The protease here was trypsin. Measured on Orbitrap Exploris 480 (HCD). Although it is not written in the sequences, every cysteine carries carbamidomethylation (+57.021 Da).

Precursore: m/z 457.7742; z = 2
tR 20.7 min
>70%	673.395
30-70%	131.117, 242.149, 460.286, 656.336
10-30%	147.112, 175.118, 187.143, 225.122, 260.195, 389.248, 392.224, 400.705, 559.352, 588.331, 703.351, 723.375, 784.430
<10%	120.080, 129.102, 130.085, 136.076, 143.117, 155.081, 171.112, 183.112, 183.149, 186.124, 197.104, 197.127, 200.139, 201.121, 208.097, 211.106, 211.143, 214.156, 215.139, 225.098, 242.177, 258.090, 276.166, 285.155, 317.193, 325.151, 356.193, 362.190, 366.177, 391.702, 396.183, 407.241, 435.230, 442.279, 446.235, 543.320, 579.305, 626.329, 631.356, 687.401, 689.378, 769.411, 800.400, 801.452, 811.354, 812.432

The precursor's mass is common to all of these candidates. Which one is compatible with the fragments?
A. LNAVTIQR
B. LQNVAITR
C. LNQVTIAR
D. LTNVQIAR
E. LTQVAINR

The answer is B.

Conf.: 99%
Peak assignments:
ion	m/z
int. VA-CO	143.117
int. VA	171.112
y1	175.118
int. IT-CO	187.143
int. IT-H2O	197.127
a2	214.156
int. IT	215.139
b2-NH3	225.122
b2	242.149
y2	276.166
int. NVA	285.155
b3	356.193
y3	389.248
y7-H2O 2+	392.224
y4-H2O	442.279
y4	460.286
y5	559.352
y6	673.395
y7-NH3	784.430
y7	801.452